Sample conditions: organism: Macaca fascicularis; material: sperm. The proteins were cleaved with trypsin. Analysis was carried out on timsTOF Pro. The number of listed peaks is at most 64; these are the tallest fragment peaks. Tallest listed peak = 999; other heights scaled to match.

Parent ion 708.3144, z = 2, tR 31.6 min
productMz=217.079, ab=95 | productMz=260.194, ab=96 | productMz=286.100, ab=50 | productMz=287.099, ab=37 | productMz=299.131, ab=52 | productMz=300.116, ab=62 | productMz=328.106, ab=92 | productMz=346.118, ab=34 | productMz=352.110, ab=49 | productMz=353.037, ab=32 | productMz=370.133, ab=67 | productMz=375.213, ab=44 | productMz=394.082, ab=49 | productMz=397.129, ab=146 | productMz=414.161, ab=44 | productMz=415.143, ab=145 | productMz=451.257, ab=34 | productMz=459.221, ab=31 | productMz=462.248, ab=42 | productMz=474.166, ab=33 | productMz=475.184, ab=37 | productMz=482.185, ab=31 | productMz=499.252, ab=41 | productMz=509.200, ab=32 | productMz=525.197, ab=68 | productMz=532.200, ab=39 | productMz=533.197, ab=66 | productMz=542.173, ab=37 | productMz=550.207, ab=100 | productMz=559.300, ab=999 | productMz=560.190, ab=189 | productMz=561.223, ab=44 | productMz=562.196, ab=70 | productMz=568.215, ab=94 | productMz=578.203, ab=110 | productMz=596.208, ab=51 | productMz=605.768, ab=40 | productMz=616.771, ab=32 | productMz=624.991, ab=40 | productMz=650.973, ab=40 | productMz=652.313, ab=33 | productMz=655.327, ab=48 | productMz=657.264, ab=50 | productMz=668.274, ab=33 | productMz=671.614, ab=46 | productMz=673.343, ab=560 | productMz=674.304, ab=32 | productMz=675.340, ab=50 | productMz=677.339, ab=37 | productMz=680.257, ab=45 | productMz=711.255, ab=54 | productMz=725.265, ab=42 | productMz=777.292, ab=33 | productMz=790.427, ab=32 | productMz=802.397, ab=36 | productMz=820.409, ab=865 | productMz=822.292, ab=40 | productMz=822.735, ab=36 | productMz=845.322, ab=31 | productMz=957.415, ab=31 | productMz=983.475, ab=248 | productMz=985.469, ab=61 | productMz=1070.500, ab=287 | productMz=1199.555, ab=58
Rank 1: ESESYFNPSDIK - very strong, 99%
Formula: C62H90N14O24
Theoretical neutral mass: 1414.6252 Da
Precursor mass error: -7.8 ppm
Intensity explained: 66%
Bonds covered: 9 of 11
Residues whose order the peaks leave open: E1-S2, I11-K12
Peak annotations:
productMz=217.079, ab=95, annotation=b2 | productMz=260.194, ab=96, annotation=y2 | productMz=286.100, ab=50, annotation=? | productMz=287.099, ab=37, annotation=? | productMz=299.131, ab=52, annotation=internal-NPS | productMz=300.116, ab=62, annotation=internal-PSD | productMz=328.106, ab=92, annotation=b3-H2O | productMz=346.118, ab=34, annotation=b3 | productMz=352.110, ab=49, annotation=? | productMz=353.037, ab=32, annotation=? | productMz=370.133, ab=67, annotation=? | productMz=375.213, ab=44, annotation=y3 | productMz=394.082, ab=49, annotation=? | productMz=397.129, ab=146, annotation=? | productMz=414.161, ab=44, annotation=? | productMz=415.143, ab=145, annotation=b4-H2O | productMz=451.257, ab=34, annotation=? | productMz=459.221, ab=31, annotation=? | productMz=462.248, ab=42, annotation=y4 | productMz=474.166, ab=33, annotation=? | productMz=475.184, ab=37, annotation=? | productMz=482.185, ab=31, annotation=? | productMz=499.252, ab=41, annotation=? | productMz=509.200, ab=32, annotation=? | productMz=525.197, ab=68, annotation=? | productMz=532.200, ab=39, annotation=? | productMz=533.197, ab=66, annotation=? | productMz=542.173, ab=37, annotation=? | productMz=550.207, ab=100, annotation=? | productMz=559.300, ab=999, annotation=y5 | productMz=560.190, ab=189, annotation=? | productMz=561.223, ab=44, annotation=? | productMz=562.196, ab=70, annotation=? | productMz=568.215, ab=94, annotation=a5 | productMz=578.203, ab=110, annotation=b5-H2O | productMz=596.208, ab=51, annotation=b5 | productMz=605.768, ab=40, annotation=? | productMz=616.771, ab=32, annotation=? | productMz=624.991, ab=40, annotation=? | productMz=650.973, ab=40, annotation=? | productMz=652.313, ab=33, annotation=? | productMz=655.327, ab=48, annotation=y6-H2O | productMz=657.264, ab=50, annotation=? | productMz=668.274, ab=33, annotation=? | productMz=671.614, ab=46, annotation=? | productMz=673.343, ab=560, annotation=y6 | productMz=674.304, ab=32, annotation=? | productMz=675.340, ab=50, annotation=? | productMz=677.339, ab=37, annotation=? | productMz=680.257, ab=45, annotation=? | productMz=711.255, ab=54, annotation=? | productMz=725.265, ab=42, annotation=b6-H2O | productMz=777.292, ab=33, annotation=? | productMz=790.427, ab=32, annotation=? | productMz=802.397, ab=36, annotation=y7-H2O | productMz=820.409, ab=865, annotation=y7 | productMz=822.292, ab=40, annotation=? | productMz=822.735, ab=36, annotation=? | productMz=845.322, ab=31, annotation=? | productMz=957.415, ab=31, annotation=? | productMz=983.475, ab=248, annotation=y8 | productMz=985.469, ab=61, annotation=? | productMz=1070.500, ab=287, annotation=y9 | productMz=1199.555, ab=58, annotation=y10